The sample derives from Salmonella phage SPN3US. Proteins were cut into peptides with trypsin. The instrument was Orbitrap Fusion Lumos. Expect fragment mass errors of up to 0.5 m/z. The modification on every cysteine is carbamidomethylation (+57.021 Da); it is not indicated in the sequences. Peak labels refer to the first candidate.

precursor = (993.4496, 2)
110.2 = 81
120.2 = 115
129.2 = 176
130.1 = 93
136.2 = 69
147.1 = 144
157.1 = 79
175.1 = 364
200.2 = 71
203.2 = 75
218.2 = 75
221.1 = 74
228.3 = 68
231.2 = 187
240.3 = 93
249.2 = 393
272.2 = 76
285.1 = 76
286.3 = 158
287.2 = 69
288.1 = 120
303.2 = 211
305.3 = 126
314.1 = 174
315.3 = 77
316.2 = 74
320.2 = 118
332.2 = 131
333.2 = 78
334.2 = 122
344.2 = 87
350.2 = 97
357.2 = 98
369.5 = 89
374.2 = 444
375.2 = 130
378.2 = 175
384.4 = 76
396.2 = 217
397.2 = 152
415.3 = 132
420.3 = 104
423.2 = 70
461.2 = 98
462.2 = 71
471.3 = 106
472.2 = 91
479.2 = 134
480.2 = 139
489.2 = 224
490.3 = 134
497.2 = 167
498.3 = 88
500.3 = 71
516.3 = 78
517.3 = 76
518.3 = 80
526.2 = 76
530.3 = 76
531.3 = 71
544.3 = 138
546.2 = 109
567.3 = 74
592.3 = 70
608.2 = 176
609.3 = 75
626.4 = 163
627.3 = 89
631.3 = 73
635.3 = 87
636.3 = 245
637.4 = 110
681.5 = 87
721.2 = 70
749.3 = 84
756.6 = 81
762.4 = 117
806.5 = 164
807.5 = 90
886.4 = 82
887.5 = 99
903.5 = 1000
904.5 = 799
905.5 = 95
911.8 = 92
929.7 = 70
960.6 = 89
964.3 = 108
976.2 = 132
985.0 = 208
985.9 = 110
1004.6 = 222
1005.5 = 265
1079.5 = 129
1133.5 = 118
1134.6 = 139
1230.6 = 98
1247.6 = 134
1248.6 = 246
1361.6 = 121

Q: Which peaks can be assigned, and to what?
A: 175.1 = y1, 303.2 = y2, 374.2 = y3, 489.2 = y4, 636.3 = y5, 749.3 = y6, 806.5 = y7, 903.5 = y8, 1004.6 = y9, 1133.5 = y10, 567.3 = y10++, 1247.6 = y11, 249.2 = b2, 396.2 = b3, 497.2 = b4, 626.4 = b5, 157.1 = y1-H2O, 285.1 = y2-H2O, 471.3 = y4-H2O, 1230.6 = y11-NH3, 231.2 = b2-H2O, 378.2 = b3-H2O, 479.2 = b4-H2O, 608.2 = b5-H2O, 721.2 = b6-H2O, 964.3 = b8-H2O, 221.1 = a2, 375.2 = y3 iso1, 609.3 = b5-H2O iso1, 627.3 = b5 iso1, 637.4 = y5 iso1, 807.5 = y7 iso1

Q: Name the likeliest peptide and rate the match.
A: M(+15.99)TM(+15.99)TELNETPGLFDAQR [firm]

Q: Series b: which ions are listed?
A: b2, b3, b4 and b5.